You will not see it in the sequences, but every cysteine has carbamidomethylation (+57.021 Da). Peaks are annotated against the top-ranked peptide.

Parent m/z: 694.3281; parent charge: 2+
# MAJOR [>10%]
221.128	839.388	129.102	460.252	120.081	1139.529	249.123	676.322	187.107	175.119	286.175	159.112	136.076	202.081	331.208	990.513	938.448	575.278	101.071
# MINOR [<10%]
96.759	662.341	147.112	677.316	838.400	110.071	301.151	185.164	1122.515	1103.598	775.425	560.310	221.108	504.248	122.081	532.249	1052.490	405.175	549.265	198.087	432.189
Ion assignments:
| m/z | ion |
|---|---|
| 175.12 | y1 +R |
| 331.21 | y3 +GV |
| 460.25 | y4 +E |
| 575.28 | y5 +N(+0.98) |
| 676.32 | y6 +T |
| 839.39 | y7 +Y |
| 938.45 | y8 +V |
| 1052.49 | y9 +N |
| 1139.53 | y10 +S |
| 249.12 | b2 +TF |
| 549.27 | b5 +SNV |
| 1122.52 | y10-NH3 |
| 432.19 | b4-H2O |
| 221.13 | a2 |
| 202.08 | internal SN |
| 301.15 | internal SNV |
| 120.08 | F immonium |
| 136.08 | Y immonium |
Putative IDs: {"TFSNVYTN(+0.98)EGVR": "high, 99%"}
Modified residues: deamidation on N8
Explained intensity: 66%
Backbone bonds with an ion: 9 of 11
Order not fixed by the main ion series: T1-F2, G10-V11

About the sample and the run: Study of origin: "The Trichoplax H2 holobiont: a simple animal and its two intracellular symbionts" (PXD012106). Sample from Trichoplax sp. H2. Recorded for this sample: material: whole animals. Protein digestion was performed with trypsin. The instrument in this experiment was Q Exactive; ions were fragmented by HCD.